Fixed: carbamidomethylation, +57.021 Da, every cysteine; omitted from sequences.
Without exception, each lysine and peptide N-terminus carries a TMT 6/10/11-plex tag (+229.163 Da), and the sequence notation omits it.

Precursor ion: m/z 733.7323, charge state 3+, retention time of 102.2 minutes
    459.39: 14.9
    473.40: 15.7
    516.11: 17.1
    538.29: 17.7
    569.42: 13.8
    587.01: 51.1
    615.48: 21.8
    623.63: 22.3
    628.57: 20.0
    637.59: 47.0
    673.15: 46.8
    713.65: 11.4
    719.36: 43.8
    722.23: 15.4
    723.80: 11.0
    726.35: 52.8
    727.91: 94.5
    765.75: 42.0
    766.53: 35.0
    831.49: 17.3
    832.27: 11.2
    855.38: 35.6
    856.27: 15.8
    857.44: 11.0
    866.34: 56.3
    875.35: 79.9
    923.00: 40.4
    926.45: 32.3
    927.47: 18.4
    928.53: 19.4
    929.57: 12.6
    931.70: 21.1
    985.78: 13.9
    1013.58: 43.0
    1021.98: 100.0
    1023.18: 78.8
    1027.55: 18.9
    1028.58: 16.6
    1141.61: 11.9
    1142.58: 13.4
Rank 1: SLRPVYLNTAEGMSIYR
Probability correct: 99%
Modifications: only the fixed ones
Chemical formula: C95[13C]4H160N25[15N]O28S
Monoisotopic mass: 2198.1721 Da
Matched intensity: 54%
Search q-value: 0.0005
Source protein: Uridine kinase (PAPYR_9417, A0ABQ8UFN3)
Observed mass: 2198.175 Da
Cleavage: one end was not made by the enzyme
Labelled peaks: b6++ (473.40), y4 (538.29), b3-NH3 (569.42), b8++ (587.01), b9-H2O++ or y16+++ (628.57), b9++ (637.59), b10++ (673.15), y6 (726.35), precursor-H2O+++ (727.91), b12++ (765.75), b13++ (831.49), y7 (855.38), y7 M+1 (856.27), b14++ (875.35), y8 (926.45), y8 M+1 (927.47), b6-NH3 (928.53), b6-NH3 M+1 (929.57), b15++ (931.70), y9 (1027.55), y10 (1141.61)

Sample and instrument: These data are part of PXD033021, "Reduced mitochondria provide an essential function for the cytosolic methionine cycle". Taxon: Paratrimastix pyriformis. Recorded for this sample: material: cells; tmt channels: differential centrifugation subcellular fractions (LOPIT). Proteins were digested with trypsin. Which instrument and fragmentation? Orbitrap Fusion and CID. Fragment tolerance: 0.5 m/z.